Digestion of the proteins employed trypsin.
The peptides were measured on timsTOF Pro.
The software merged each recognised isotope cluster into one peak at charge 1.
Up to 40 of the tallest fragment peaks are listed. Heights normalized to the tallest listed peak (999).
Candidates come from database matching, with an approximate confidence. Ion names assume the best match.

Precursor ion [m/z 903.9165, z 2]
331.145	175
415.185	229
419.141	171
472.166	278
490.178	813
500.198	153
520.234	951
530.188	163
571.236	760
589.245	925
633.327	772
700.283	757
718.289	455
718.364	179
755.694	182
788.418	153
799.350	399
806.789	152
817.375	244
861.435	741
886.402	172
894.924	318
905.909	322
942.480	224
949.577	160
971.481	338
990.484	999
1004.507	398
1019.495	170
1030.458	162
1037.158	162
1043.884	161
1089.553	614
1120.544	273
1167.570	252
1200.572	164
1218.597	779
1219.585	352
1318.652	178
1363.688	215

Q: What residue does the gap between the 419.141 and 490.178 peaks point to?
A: A residue mass of 71.037, that of alanine (A), matches the observed gap of 71.037.

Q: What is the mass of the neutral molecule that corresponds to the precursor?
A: First m/z − 1.00728, then × 2: 1805.818 Da.

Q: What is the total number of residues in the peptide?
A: Number of residues: 16.

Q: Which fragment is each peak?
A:
520.234	y4+
633.327	y5+ +I
861.435	y7+ +EV
990.484	y8+ +E
1089.553	y9+ +V
1218.597	y10+ +E
419.141	b4+
490.178	b5+ +A
589.245	b6+ +V
718.289	b7+ +E
1200.572	y10-H2O+
472.166	b5-H2O+
571.236	b6-H2O+
700.283	b7-H2O+
799.350	b8-H2O+
894.924	precursor-H2O++
415.185	int(DEAV)

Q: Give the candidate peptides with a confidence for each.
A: SSDEAVEVEEVIEESR
Chance of being right: 99%

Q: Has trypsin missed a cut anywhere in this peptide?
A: It has none.